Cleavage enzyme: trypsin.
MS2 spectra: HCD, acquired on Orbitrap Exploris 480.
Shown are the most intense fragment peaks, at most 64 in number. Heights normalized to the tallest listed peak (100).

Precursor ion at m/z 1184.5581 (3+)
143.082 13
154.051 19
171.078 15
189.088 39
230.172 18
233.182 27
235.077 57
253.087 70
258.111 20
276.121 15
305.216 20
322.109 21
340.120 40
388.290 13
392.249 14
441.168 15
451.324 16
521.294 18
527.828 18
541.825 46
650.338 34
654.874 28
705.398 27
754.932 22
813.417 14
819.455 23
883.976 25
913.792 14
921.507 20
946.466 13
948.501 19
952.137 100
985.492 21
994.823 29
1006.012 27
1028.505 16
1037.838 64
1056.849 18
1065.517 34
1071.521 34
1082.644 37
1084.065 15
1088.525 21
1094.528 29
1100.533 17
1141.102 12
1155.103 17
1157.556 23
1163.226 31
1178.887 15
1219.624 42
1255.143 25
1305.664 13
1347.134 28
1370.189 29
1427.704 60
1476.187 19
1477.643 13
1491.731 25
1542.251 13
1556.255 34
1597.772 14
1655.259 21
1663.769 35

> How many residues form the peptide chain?
The peptide is 26 residues long.

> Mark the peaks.
internal AA at 143.082, y_2-CH4SO at 189.088, y_2-H2O at 235.077, y_2 at 253.087, internal QE at 258.111, y_3-CH4SO at 276.121, cleaved tag at 305.216, y_3-H2O at 322.109, y_3 at 340.120, b_1 at 392.249, y_4 at 441.168, b_2 at 521.294, b_4++ at 541.825, b_3 at 650.338, b_6++ at 654.874, b_7++ at 705.398, b_8++ at 754.932, b_9++ at 819.455, b_10++ at 883.976, b_11++ at 948.501, b_12++ at 1006.012, b_4 at 1082.644, b_13++ at 1084.065, b_15++ at 1155.103, precursor-CH4SO+++ at 1163.226, precursor-NH3+++ at 1178.887, b_16++ at 1219.624, b_17++ at 1255.143, b_18++ at 1305.664, b_19++ at 1370.189, b_20++ at 1427.704, b_21++ at 1491.731, b_22++ at 1556.255, b_23-H2O++ at 1597.772

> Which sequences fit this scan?
1. (+304.21)-SEEK(+304.21)PETVEEEDRAAEATEDQETSM(+15.99)S (secure)